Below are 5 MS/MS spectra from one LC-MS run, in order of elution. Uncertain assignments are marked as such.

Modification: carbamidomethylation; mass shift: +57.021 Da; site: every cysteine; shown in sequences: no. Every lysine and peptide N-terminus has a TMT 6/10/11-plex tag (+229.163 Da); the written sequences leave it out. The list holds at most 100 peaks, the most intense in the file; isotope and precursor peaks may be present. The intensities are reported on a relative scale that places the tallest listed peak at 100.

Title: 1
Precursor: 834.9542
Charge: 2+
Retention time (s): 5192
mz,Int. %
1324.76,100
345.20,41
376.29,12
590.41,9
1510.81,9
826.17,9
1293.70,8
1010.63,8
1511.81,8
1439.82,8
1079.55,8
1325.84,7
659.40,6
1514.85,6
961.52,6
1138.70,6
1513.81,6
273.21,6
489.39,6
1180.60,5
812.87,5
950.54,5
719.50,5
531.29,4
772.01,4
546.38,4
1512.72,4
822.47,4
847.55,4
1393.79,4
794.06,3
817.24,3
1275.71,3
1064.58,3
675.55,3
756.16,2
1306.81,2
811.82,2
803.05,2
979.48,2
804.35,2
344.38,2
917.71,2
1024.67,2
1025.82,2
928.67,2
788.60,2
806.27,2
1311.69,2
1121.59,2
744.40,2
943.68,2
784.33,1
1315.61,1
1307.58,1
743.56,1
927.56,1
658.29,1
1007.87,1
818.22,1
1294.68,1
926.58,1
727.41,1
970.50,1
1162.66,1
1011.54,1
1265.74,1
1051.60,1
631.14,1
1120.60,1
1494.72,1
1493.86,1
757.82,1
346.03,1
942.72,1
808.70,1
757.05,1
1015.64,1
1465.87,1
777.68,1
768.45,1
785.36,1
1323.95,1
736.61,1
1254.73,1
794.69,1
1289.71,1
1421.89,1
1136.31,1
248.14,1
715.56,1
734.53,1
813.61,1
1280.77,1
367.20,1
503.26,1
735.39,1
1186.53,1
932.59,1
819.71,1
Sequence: N[Deamidated]WQYQETIK - very strong, 98%
PTMs: deamidation on N1 | Molecular formula: C71[13C]8H119N15[15N]2O22 | Bond coverage: 8 of 8 | Taxon: Homo sapiens | Neutral mass: 1667.894 Da
Peak labels: [(376.29, "y1"), (489.39, "y2"), (590.41, "y3"), (719.50, "y4"), (847.55, "y5"), (1010.63, "y6"), (1138.70, "y7"), (1324.76, "y8"), (345.20, "b1"), (531.29, "b2"), (659.40, "b3"), (822.47, "b4"), (950.54, "b5"), (1079.55, "b6"), (1180.60, "b7"), (1293.70, "b8"), (1306.81, "y8-H2O"), (1275.71, "b8-H2O"), (826.17, "p-H2O 2+"), (1011.54, "y6 13C"), (1294.68, "b8 13C"), (1325.84, "y8 13C")]

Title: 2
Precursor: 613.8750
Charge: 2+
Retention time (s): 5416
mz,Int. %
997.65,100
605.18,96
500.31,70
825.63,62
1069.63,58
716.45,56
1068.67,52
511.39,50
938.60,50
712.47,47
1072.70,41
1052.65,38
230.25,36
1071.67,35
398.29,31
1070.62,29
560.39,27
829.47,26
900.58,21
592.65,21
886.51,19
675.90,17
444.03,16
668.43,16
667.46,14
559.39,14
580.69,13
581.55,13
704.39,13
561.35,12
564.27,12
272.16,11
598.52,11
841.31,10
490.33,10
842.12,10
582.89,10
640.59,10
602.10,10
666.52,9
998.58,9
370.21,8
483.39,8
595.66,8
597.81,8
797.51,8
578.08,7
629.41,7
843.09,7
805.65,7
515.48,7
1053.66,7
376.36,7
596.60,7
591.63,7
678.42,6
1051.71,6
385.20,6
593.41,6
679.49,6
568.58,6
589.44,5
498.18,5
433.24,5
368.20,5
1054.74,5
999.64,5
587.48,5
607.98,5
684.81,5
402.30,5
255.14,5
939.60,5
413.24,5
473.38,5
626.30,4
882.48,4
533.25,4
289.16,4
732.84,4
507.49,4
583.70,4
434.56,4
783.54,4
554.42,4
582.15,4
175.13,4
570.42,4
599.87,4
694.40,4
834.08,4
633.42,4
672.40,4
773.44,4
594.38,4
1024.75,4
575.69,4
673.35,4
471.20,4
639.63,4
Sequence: PAISNILNR - very strong, 99%
PTMs: only the fixed ones | Molecular formula: C51[13C]4H96N15[15N]O15 | Bond coverage: 8 of 8 | Neutral mass: 1225.735 Da
Peak labels: [(175.13, "y1"), (289.16, "y2"), (402.30, "y3"), (629.41, "y5"), (716.45, "y6"), (829.47, "y7"), (900.58, "y8"), (398.29, "b2"), (511.39, "b3"), (598.52, "b4"), (712.47, "b5"), (825.63, "b6"), (938.60, "b7"), (1052.65, "b8"), (272.16, "y2-NH3"), (882.48, "y8-H2O"), (694.40, "b5-H2O"), (370.21, "a2"), (483.39, "a3"), (570.42, "a4"), (797.51, "a6"), (605.18, "p-H2O 2+"), (939.60, "b7 13C"), (1053.66, "b8 13C")]

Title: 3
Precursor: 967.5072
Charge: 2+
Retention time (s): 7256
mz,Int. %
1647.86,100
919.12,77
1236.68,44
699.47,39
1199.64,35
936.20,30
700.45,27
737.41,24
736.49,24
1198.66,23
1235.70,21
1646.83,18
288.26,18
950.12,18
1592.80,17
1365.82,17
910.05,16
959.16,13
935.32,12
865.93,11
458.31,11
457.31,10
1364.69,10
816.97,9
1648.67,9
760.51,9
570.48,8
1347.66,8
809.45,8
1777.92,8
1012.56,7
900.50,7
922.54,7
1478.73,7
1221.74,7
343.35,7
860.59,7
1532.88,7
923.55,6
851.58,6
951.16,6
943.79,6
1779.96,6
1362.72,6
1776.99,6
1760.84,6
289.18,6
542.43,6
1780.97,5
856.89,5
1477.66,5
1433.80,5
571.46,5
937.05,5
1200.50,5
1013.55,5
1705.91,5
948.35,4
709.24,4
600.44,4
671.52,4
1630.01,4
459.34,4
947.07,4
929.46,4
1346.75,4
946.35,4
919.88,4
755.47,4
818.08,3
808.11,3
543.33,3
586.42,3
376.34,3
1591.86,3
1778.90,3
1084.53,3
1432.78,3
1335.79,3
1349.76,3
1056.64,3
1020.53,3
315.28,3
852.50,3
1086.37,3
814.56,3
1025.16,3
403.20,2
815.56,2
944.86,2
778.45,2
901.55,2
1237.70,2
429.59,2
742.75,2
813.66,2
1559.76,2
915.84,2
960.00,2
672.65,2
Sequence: LNIQ[Deamidated]PSEADYAVDIR - very strong, 98%
PTMs: deamidation on Q4 | Molecular formula: C82[13C]4H137N20[15N]O29 | Bond coverage: 10 of 14 | Taxon: Homo sapiens | Neutral mass: 1933.000 Da
Peak labels: [(288.26, "y2"), (403.20, "y3"), (736.49, "y6"), (851.58, "y7"), (922.54, "y8"), (1235.70, "y11"), (1364.69, "y12"), (1591.86, "y14"), (343.35, "b1"), (457.31, "b2"), (570.48, "b3"), (699.47, "b4"), (1012.56, "b7"), (1198.66, "b9"), (1432.78, "b11"), (1646.83, "b13"), (1346.75, "y12-H2O"), (1347.66, "y12-NH3"), (778.45, "b5-H2O"), (315.28, "a1"), (542.43, "a3"), (671.52, "a4"), (852.50, "y7 13C"), (1013.55, "b7 13C")]

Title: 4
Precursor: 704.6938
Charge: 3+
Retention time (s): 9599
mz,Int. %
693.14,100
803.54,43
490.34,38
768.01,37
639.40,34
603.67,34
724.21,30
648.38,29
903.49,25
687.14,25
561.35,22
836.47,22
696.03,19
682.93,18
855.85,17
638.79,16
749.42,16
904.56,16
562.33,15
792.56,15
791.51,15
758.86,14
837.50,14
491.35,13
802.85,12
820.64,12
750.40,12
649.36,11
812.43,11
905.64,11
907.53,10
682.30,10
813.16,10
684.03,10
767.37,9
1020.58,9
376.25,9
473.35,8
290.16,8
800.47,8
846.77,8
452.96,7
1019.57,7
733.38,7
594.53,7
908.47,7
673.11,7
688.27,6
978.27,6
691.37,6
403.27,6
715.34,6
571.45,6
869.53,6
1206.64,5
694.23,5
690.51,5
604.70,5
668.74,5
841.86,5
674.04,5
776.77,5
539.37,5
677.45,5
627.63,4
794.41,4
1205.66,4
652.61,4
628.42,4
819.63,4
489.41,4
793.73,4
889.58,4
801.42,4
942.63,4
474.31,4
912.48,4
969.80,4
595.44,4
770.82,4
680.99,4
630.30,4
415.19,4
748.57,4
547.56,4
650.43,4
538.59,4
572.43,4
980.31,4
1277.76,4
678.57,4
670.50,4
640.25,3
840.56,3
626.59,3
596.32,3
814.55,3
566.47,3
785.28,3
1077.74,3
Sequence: DLLGYLN[Deamidated]GEASTSASIDR - strong, 95%
PTMs: deamidation on N7 | Molecular formula: C87[13C]4H147N22[15N]O34 | Bond coverage: 11 of 17 | Taxon: Homo sapiens | Neutral mass: 2111.060 Da
Peak labels: [(290.16, "y2"), (403.27, "y3"), (490.34, "y4"), (561.35, "y5"), (648.38, "y6"), (749.42, "y7"), (836.47, "y8"), (907.53, "y9"), (571.45, "b3"), (791.51, "b5"), (1019.57, "b7"), (1205.66, "b9"), (603.67, "b9 2+"), (638.79, "b10 2+"), (682.30, "b11 2+"), (855.85, "b15 2+"), (473.35, "y4-NH3"), (724.21, "b12-H2O 2+"), (491.35, "y4 13C"), (649.36, "y6 13C"), (837.50, "y8 13C"), (908.47, "y9 13C")]

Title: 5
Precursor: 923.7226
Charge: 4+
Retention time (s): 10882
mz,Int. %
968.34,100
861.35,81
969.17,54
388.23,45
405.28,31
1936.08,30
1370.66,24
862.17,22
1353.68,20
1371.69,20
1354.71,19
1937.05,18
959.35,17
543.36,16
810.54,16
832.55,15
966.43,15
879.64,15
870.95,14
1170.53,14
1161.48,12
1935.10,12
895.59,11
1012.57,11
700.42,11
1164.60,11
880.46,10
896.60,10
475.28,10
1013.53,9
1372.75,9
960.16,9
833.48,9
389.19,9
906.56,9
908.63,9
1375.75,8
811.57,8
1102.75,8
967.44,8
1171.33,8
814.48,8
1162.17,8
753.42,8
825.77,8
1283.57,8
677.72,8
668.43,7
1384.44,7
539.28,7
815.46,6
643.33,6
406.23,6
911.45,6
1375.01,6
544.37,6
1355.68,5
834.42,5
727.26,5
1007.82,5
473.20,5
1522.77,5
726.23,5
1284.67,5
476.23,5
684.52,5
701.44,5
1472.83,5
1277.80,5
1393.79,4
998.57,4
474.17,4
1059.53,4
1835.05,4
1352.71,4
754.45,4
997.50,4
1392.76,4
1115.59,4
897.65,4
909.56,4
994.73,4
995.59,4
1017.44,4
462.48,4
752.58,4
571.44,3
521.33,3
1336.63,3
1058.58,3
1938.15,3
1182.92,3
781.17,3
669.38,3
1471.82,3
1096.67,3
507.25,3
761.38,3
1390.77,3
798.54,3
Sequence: SPEPLGLPQ[Deamidated]SQSAQALTPPPIPNGSAPEGPASPGSQ - very weak, 30%; or SPEPLGLPQSQ[Deamidated]SAQALTPPPIPNGSAPEGPASPGSQ - very weak, 30%; or SPEPLGLPQSQSAQ[Deamidated]ALTPPPIPNGSAPEGPASPGSQ - very weak, 10%; or SPEPLGLPQSQSAQALTPPPIPN[Deamidated]GSAPEGPASPGSQ - very weak, 10%; or other - very weak, 20%
The peaks do not settle the modification site.
Taxon: Homo sapiens | Neutral mass: 3690.861 Da
Peak labels (top candidate): [(388.23, "y4"), (475.28, "y5"), (643.33, "y7"), (700.42, "y8"), (997.50, "y11"), (1352.71, "y15"), (543.36, "b3"), (753.42, "b5"), (810.54, "b6"), (1522.77, "b13"), (1835.05, "b16"), (1936.08, "b17"), (1170.53, "b21 2+"), (906.56, "b7-NH3"), (895.59, "a7"), (389.19, "y4 13C"), (544.37, "b3 13C"), (701.44, "y8 13C"), (754.45, "b5 13C"), (811.57, "b6 13C"), (1937.05, "b17 13C")]

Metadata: The biological material was derived from Homo sapiens. Conditions of this sample: run type: fraction series; strain: Jurkat; material: cells; health: T-cell acute lymphoblastic leukemia cell line; time: 4 hours; tmt channels: vehicle (DMSO) x3, ALV1 1 µM, ALV2 1 µM; fraction: 23. The digest was prepared with trypsin. Precursors were fragmented using CID; instrument: Orbitrap Fusion Lumos. Fragment m/z values are accurate only to about 0.5.